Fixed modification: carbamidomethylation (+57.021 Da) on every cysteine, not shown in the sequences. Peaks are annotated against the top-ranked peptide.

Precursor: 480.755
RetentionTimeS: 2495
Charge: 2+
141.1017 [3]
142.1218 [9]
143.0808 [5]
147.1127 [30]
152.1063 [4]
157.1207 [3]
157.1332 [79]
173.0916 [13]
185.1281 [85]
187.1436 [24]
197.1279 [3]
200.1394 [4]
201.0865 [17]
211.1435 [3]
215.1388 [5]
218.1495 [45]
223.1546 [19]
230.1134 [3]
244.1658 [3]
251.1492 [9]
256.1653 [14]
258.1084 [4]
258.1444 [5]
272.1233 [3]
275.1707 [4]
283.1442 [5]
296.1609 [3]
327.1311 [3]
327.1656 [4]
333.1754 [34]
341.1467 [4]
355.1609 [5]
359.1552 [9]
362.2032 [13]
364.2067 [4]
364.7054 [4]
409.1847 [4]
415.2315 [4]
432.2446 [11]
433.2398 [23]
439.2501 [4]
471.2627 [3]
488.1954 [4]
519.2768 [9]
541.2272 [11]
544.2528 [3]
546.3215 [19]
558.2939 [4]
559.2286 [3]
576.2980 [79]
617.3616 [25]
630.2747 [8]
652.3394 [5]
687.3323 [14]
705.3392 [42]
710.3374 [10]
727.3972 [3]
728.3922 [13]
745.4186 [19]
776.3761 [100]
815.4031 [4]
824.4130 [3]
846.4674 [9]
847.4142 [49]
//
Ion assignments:
- int AA, 143.0808
- y1, 147.1127
- a2, 157.1332
- int AE-CO, 173.0916
- b2, 185.1281
- y2-H2O, 200.1394
- int AE, 201.0865
- y2, 218.1495
- b3, 256.1653
- int AEG, 258.1084
- int AAE, 272.1233
- y3, 333.1754
- int GSVD, 359.1552
- y4, 432.2446
- y5, 519.2768
- y6, 576.2980
- y7-H2O, 687.3323
- y7, 705.3392
- y8, 776.3761
- y9, 847.4142
Candidates:
#1 LAAEGSVDAK [0.99]
Modified residues: none | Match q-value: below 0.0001 | Source protein: oxoglutarate dehydrogenase (succinyl-transferring) (B9G79_05650, A0A1Z3N6K0) | Location: 454-463 | Species: Bdellovibrio bacteriovorus | Observed mass: 959.495 Da
Probably co-isolated: LTQAIASQK (2+), giving b2 215.1388, y2 275.1707, y3 362.2032, y4 433.2398, y5 546.3215, y6 617.3616, y7 745.4186, y8 846.4674

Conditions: Experimental condition: organism: Bdellovibrio bacteriovorus; material: cells; extract: whole cell extract; method: Q Exactive, HCD, 120 min gradient. Protein digestion was performed with trypsin. Peptides were fragmented with HCD.